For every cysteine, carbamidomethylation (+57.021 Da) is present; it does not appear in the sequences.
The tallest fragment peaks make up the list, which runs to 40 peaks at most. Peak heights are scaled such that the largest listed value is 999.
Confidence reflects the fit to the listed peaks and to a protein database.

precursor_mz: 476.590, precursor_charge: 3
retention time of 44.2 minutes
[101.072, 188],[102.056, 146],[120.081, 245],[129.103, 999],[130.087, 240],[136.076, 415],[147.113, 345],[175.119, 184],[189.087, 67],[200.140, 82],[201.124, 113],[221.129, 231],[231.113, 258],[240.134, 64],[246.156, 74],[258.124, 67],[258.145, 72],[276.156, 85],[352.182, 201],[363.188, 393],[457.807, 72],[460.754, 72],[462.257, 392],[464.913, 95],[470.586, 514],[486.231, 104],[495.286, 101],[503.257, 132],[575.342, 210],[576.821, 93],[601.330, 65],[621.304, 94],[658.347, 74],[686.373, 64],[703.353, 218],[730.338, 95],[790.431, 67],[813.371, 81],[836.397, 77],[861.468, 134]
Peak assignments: [(147.113, "y1 +K"), (276.156, "y2 +E"), (363.188, "y3 +S"), (462.257, "y4 +V"), (575.342, "y5 +L"), (790.431, "y7 +SQ"), (861.468, "y8 +A"), (495.286, "y9^2 +K"), (576.821, "y10^2 +Y"), (129.103, "y1-H2O"), (130.087, "y1-NH3"), (258.145, "y2-H2O"), (686.373, "y6-NH3"), (258.124, "b2-H2O"), (621.304, "b5-NH3"), (836.397, "b7-NH3"), (101.072, "a1"), (470.586, "prec-H2O^3"), (200.140, "internal KA"), (102.056, "immonium E"), (120.081, "immonium F"), (136.076, "immonium Y")]
ID: QFYKASQLVSEK - near certain, 99%
Theoretical neutral mass: 1426.7456 Da; Bond coverage: 9 of 11; Protein match: Endophilin-A2 (SH3GL1, Q99961); Protein positions: 9-20

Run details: Taxonomy: Homo sapiens. Recorded for this sample: strain: K562; material: cytoplasmic fraction; extract: total protein; method: nanoLC-MS/MS Q Exactive Plus, data-dependent. Protease: trypsin. The fragments were produced by HCD.